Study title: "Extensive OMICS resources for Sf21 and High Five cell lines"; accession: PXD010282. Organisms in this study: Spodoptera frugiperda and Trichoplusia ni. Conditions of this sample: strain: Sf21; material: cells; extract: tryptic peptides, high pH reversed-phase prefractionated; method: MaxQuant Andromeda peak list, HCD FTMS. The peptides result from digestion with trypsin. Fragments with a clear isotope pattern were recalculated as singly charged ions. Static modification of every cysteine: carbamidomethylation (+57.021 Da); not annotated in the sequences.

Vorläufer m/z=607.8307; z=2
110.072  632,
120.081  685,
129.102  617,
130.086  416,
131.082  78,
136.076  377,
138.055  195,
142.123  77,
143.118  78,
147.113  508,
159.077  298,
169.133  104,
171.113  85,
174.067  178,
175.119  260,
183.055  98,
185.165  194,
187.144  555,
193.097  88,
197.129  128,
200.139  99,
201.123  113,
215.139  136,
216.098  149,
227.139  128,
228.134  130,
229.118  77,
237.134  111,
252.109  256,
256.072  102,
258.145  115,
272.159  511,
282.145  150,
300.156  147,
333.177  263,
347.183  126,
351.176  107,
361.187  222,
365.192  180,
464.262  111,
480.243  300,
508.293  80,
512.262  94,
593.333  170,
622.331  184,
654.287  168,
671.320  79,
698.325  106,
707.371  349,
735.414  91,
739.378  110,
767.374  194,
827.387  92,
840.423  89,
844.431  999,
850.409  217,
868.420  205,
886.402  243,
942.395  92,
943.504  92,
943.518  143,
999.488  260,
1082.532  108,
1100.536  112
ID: TGLVHNIFGEK
Conf.: firm
Could also be: none found
Formula: C55H87N15O16; Precursor mass error: +1.1 ppm; Bonds covered: 8 of 10; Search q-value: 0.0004; Measured neutral mass: 1213.647 Da; Cleavage: one end was not made by the enzyme
Fragment annotation:
110.072  632 <H immonium>,
120.081  685 <F immonium>,
129.102  617 <y1-H2O>,
130.086  416 <y1-NH3>,
131.082  78 <a2>,
136.076  377 <?>,
138.055  195 <?>,
142.123  77 <?>,
143.118  78 <int(GL-CO)>,
147.113  508 <y1>,
159.077  298 <b2>,
169.133  104 <?>,
171.113  85 <int(GL)>,
174.067  178 <?>,
175.119  260 <?>,
183.055  98 <?>,
185.165  194 <?>,
187.144  555 <?>,
193.097  88 <?>,
197.129  128 <?>,
200.139  99 <int(NI-CO)>,
201.123  113 <?>,
215.139  136 <?>,
216.098  149 <?>,
227.139  128 <?>,
228.134  130 <int(NI)>,
229.118  77 <?>,
237.134  111 <int(VH)>,
252.109  256 <int(HN)>,
256.072  102 <?>,
258.145  115 <y2-H2O>,
272.159  511 <b3>,
282.145  150 <?>,
300.156  147 <?>,
333.177  263 <y3>,
347.183  126 <?>,
351.176  107 <int(VHN)>,
361.187  222 <?>,
365.192  180 <int(HNI)>,
464.262  111 <int(LVHN)>,
480.243  300 <y4>,
508.293  80 <b5>,
512.262  94 <int(HNIF)>,
593.333  170 <y5>,
622.331  184 <b6>,
654.287  168 <?>,
671.320  79 <?>,
698.325  106 <?>,
707.371  349 <y6>,
735.414  91 <b7>,
739.378  110 <?>,
767.374  194 <?>,
827.387  92 <?>,
840.423  89 <?>,
844.431  999 <y7>,
850.409  217 <?>,
868.420  205 <?>,
886.402  243 <?>,
942.395  92 <?>,
943.504  92 <y8>,
943.518  143 <?>,
999.488  260 <?>,
1082.532  108 <?>,
1100.536  112 <?>